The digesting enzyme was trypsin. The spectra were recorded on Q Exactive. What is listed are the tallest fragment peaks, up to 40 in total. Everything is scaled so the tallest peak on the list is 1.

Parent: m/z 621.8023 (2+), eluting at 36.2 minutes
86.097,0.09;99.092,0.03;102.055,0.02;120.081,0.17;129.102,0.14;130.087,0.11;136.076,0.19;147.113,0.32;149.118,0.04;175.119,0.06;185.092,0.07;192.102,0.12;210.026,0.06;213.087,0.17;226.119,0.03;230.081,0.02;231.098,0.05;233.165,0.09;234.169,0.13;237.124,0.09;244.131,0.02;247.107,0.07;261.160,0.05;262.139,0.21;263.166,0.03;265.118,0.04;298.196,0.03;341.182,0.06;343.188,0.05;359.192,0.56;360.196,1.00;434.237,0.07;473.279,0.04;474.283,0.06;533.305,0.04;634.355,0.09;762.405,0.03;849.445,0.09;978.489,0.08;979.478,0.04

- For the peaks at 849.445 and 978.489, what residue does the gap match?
  The interval measures 129.044 and matches glutamate (E), residue mass 129.043.

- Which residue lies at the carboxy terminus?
  Arginine, symbol R.

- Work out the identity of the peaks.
  E immonium (102.055), Y immonium (136.076), y1+ (175.119), a2+ (237.124), b2-H2O+ (247.107), b2+ (265.118), y4+ (434.237), y5+ (533.305), y6+ (634.355), y7+ (762.405), y8+ (849.445), y9+ (978.489)

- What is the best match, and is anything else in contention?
  YTESQTVATSR (0.99)

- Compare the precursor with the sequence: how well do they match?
  Theoretical m/z 621.8017; mass error +1.0 ppm.

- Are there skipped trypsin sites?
  No, none.

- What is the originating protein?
  Putative succinate-semialdehyde dehydrogenase [NADP(+)] (gabD2, A0R4Q0), residues 475 to 485.